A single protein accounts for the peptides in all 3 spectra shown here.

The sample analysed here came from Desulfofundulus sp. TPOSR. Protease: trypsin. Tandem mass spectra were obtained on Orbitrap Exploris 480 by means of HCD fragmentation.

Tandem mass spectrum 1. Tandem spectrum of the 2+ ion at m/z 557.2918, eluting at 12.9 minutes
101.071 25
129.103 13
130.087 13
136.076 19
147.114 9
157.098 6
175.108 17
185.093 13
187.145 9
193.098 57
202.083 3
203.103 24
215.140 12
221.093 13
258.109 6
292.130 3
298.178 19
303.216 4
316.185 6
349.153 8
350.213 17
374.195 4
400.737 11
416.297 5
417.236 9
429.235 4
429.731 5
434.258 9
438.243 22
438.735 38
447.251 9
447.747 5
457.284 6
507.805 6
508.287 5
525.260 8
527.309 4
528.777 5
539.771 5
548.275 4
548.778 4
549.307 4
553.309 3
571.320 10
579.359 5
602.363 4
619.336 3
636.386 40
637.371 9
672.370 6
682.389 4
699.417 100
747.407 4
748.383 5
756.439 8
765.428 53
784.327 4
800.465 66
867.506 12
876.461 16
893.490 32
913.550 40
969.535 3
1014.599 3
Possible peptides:
#1 GYQEGYLRK (prob. 0.99)
Marked peaks:
m/z 101.071: immonium Q
m/z 129.103: y_1-H2O
m/z 130.087: y_1-NH3
m/z 136.076: immonium Y
m/z 147.114: y_1
m/z 193.098: a_2
m/z 221.093: b_2
m/z 303.216: y_2
m/z 349.153: b_3
m/z 416.297: y_3
m/z 438.243: y_7-H2O²⁺
m/z 438.735: y_7-NH3²⁺
m/z 447.251: y_7²⁺
m/z 528.777: y_8²⁺
m/z 548.778: precursor-NH3²⁺
m/z 579.359: y_4
m/z 636.386: y_5
m/z 765.428: y_6
m/z 876.461: y_7-NH3
m/z 893.490: y_7

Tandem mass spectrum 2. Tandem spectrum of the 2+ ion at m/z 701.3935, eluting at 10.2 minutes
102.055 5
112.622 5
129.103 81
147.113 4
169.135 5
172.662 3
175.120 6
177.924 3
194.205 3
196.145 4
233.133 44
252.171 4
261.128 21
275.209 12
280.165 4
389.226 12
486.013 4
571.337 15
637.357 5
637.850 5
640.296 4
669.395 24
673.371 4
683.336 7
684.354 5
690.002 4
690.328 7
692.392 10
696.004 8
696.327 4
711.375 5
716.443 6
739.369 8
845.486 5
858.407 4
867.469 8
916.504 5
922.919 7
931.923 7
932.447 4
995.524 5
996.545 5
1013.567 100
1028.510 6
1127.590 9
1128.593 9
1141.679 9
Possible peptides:
#1 M(+15.99)LKPAEGVEGVKK (prob. 0.99)
Marked peaks:
m/z 102.055: immonium E
m/z 129.103: y_1-H2O
m/z 147.113: y_1
m/z 233.133: a_2
m/z 261.128: b_2
m/z 275.209: y_2
m/z 389.226: b_3
m/z 571.337: y_11²⁺
m/z 669.395: precursor-CH4SO²⁺
m/z 692.392: precursor-H2O²⁺
m/z 716.443: y_7
m/z 845.486: y_8
m/z 916.504: y_9
m/z 996.545: y_10-NH3
m/z 1013.567: y_10
m/z 1028.510: b_10
m/z 1127.590: b_11
m/z 1128.593: b_11 13C
m/z 1141.679: y_11

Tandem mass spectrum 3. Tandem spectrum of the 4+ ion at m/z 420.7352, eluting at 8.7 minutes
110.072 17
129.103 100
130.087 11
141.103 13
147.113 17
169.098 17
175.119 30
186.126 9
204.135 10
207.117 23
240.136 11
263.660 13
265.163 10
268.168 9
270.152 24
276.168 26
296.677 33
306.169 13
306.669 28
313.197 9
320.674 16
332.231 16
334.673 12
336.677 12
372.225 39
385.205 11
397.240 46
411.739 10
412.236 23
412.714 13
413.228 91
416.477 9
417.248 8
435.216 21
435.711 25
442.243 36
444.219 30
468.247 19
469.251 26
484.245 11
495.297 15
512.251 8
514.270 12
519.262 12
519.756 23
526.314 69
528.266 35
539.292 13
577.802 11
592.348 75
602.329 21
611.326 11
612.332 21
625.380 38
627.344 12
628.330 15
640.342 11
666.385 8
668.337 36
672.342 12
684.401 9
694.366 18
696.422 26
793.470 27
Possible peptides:
#1 RKNTGDNTPAVIHTR (prob. 0.90)
Marked peaks:
m/z 110.072: immonium H
m/z 141.103: internal PA-CO
m/z 169.098: internal PA
m/z 175.119: y_1
m/z 207.117: y_3²⁺
m/z 263.660: y_4²⁺
m/z 265.163: y_7³⁺
m/z 268.168: internal PAV
m/z 276.168: y_2
m/z 313.197: y_5²⁺
m/z 336.677: b_6²⁺
m/z 397.240: y_7²⁺
m/z 413.228: y_3
m/z 416.477: precursor-NH3⁴⁺
m/z 435.216: b_8-H2O²⁺
m/z 435.711: b_8-NH3²⁺
m/z 444.219: b_8²⁺
m/z 519.262: b_10-H2O²⁺
m/z 519.756: b_10-NH3²⁺
m/z 526.314: y_4
m/z 528.266: b_10²⁺
m/z 577.802: b_11²⁺
m/z 625.380: y_5
m/z 672.342: b_6
m/z 694.366: b_13-NH3²⁺
m/z 696.422: y_6
m/z 793.470: y_7

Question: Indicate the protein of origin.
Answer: Fumarate hydratase subunit alpha (SAMN02745219_00424, A0A1M6BKT2, Desulfofundulus thermosubterraneus).

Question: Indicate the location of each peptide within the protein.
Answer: GYQEGYLRK (100-108), RKNTGDNTPAVIHTR (117-131), MLKPAEGVEGVKK (157-169).

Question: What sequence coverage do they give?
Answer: Residue count: 37 covered of 280 total (13%).